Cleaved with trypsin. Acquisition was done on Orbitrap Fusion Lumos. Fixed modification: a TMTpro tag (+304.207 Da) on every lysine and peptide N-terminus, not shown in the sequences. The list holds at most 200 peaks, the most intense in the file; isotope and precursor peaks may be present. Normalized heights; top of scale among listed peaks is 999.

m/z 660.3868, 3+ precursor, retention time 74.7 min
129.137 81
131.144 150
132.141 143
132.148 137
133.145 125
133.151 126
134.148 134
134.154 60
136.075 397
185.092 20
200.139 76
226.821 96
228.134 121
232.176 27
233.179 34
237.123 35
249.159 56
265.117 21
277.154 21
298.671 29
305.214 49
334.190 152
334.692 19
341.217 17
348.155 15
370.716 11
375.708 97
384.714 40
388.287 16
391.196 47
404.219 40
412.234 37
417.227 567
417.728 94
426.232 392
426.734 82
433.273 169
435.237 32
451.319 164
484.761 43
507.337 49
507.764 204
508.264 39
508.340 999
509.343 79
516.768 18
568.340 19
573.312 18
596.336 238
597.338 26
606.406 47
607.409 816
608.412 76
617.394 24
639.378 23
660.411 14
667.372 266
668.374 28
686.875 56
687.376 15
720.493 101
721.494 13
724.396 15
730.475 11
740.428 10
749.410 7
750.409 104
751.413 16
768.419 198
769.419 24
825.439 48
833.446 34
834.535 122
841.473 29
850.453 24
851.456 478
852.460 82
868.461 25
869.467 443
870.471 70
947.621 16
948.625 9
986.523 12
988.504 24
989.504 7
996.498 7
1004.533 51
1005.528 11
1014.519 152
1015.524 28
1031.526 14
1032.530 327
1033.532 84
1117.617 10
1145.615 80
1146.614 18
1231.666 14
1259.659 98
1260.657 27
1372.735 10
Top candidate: QYATTYINIVGK
Chance of being right: 99%
Mods: only the fixed ones | Bonds covered: 11 of 11 | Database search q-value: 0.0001 | Precursor neutral mass: 1978.139 Da | Stretches of unproven order: none
Assigned peaks: 129.137 (reporter ion), 131.144 (reporter ion), 132.141 (reporter ion), 132.148 (reporter ion), 133.145 (reporter ion), 133.151 (reporter ion), 134.148 (reporter ion), 134.154 (reporter ion), 136.075 (Imm-Y), 200.139 (int. IN-CO), 228.134 (int. IN), 237.123 (int. TY-CO), 249.159 (int. YI-CO), 265.117 (int. TY), 277.154 (int. YI), 305.214 (tag ion), 341.217 (int. INI), 391.196 (int. YIN), 433.273 (b1), 451.319 (y1), 508.340 (y2), 509.343 (y2 isotope), 568.340 (a2), 596.336 (b2), 597.338 (b2 isotope), 607.409 (y3), 608.412 (y3 isotope), 639.378 (a3), 667.372 (b3), 668.374 (b3 isotope), 720.493 (y4), 721.494 (y4 isotope), 740.428 (a4), 750.409 (b4-H2O), 751.413 (b4-H2O isotope), 768.419 (b4), 769.419 (b4 isotope), 834.535 (y5), 841.473 (a5), 851.456 (b5-H2O), 852.460 (b5-H2O isotope), 869.467 (b5), 870.471 (b5 isotope), 947.621 (y6), 948.625 (y6 isotope), 1004.533 (a6), 1005.528 (a6 isotope), 1014.519 (b6-H2O), 1015.524 (b6-H2O isotope), 1032.530 (b6), 1033.532 (b6 isotope), 1117.617 (a7), 1145.615 (b7), 1146.614 (b7 isotope), 1231.666 (a8), 1259.659 (b8), 1260.657 (b8 isotope), 1372.735 (b9)